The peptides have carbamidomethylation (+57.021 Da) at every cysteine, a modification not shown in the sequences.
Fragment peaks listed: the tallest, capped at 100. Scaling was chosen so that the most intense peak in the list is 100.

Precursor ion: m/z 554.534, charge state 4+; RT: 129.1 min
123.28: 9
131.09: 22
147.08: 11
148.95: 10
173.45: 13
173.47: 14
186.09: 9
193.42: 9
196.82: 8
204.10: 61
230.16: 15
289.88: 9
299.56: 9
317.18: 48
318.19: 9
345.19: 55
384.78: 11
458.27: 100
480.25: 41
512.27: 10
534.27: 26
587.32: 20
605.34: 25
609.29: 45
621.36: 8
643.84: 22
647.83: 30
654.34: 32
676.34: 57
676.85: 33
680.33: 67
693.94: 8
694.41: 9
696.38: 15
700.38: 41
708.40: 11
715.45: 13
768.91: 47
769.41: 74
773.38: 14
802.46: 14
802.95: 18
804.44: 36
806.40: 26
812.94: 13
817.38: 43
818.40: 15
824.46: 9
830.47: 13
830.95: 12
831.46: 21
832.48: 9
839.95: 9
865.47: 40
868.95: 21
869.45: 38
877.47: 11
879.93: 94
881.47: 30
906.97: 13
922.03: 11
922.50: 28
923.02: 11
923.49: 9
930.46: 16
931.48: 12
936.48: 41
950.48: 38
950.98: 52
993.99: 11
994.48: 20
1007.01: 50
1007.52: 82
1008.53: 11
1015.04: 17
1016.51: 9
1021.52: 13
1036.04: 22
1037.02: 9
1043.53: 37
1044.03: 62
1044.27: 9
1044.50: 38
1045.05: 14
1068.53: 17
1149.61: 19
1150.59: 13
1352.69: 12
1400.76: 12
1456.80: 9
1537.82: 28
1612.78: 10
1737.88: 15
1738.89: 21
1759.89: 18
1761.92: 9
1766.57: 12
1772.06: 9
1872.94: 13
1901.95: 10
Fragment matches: 131.09 = z1 +K | 230.16 = z2 +V | 345.19 = z3 +D | 458.27 = z4 +L | 605.34 = z5 +F | 865.47 = z7 +YP | 922.50 = z8 +G | 1149.61 = z10 +LN | 643.84 = z11 2+ +H | 700.38 = z12 2+ +I | 768.91 = z13 2+ +H | 804.44 = z14 2+ +A | 868.95 = z15 2+ +E | 950.48 = z16 2+ +Y | 1007.01 = z17 2+ +I | 147.08 = c1 +E | 204.10 = c2 +G | 317.18 = c3 +I | 480.25 = c4 +Y | 609.29 = c5 +E | 680.33 = c6 +A | 817.38 = c7 +H | 930.46 = c8 +I | 534.27 = c9 2+ +H | 647.83 = c11 2+ +LN | 676.34 = c12 2+ +G | 806.40 = c14 2+ +YP | 879.93 = c15 2+ +F | 936.48 = c16 2+ +L | 993.99 = c17 2+ +D | 1043.53 = c18 2+ +V | 923.49 = z8+H | 1400.76 = z12+H | 1537.82 = z13+H | 769.41 = z13 2+ isotope | 869.45 = z15 2+ isotope | 950.98 = z16 2+ isotope | 994.48 = c17 2+ isotope | 1007.52 = z17 2+ isotope | 1044.03 = c18 2+ isotope
Rank 1: EGIYEAHIHLNGYPFLDVK
P(correct): 0.99
Mods: none | Formula: C104H151N25O29 | Calculated mass: 2214.1110 Da | Protein's organism: Mus musculus | Measured neutral mass: 2214.107 Da | Order taken from the database: L10-N11, Y13-P14

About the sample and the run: Sample from Mus musculus. Digestion was done with trypsin. These are ETD spectra acquired on LTQ Orbitrap Elite.